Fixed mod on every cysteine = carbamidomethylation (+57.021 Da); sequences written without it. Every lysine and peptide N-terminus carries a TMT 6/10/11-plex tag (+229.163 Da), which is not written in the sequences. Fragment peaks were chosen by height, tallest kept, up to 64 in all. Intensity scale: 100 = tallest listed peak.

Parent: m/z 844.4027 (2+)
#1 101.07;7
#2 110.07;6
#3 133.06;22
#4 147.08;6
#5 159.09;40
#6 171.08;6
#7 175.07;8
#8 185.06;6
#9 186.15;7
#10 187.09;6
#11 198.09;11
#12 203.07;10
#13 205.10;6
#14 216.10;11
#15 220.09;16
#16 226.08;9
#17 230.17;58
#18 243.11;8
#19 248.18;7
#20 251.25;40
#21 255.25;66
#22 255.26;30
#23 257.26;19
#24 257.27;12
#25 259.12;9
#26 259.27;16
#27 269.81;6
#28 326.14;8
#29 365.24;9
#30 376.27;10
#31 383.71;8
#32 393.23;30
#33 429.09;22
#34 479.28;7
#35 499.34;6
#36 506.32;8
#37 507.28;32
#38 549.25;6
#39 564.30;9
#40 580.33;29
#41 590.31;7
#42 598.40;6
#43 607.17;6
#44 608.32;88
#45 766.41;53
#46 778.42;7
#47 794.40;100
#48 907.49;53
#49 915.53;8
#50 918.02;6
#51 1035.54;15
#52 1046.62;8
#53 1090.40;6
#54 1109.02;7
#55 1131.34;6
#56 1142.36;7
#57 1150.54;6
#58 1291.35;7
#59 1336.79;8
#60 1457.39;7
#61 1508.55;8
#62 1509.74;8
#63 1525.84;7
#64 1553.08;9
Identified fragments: 133.06: y_1 | 220.09: y_2 | 393.23: b_1 | 507.28: b_2 | 608.32: b_3 | 794.40: b_4 | 907.49: b_5 | 203.07: y_2-NH3 | 590.31: b_3-H2O | 365.24: a_1 | 479.28: a_2 | 580.33: a_3 | 766.41: a_4 | 147.08: internal SS-CO | 175.07: internal SS | 198.09: internal NT-H2O | 216.10: internal NT | 243.11: internal QN | 101.07: imm Q | 159.09: imm W | 230.17: intact tag
Possible peptides: {"YNTWIQNTMSSN": "high"}
PTMs: only the fixed ones
Elemental formula: C70[13C]4H111N18[15N]O24S
Calculated mass: 1686.7875 Da
Explained intensity: 57%
Cleavages seen: 7 of 11
Neutral mass: 1686.791 Da
Residues the ladder does not order: Q6-S10

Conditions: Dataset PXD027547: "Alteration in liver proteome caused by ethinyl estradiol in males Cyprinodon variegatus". Organism(s): Cyprinodon variegatus. Sample details: run type: fraction series; material: liver; sex: male; TMT mix: 5 ethinyl estradiol 100 ng/L pools and 5 solvent control (DMSO) pools; time: 7 days exposure. enzyme=trypsin. MS used: LTQ Orbitrap Elite.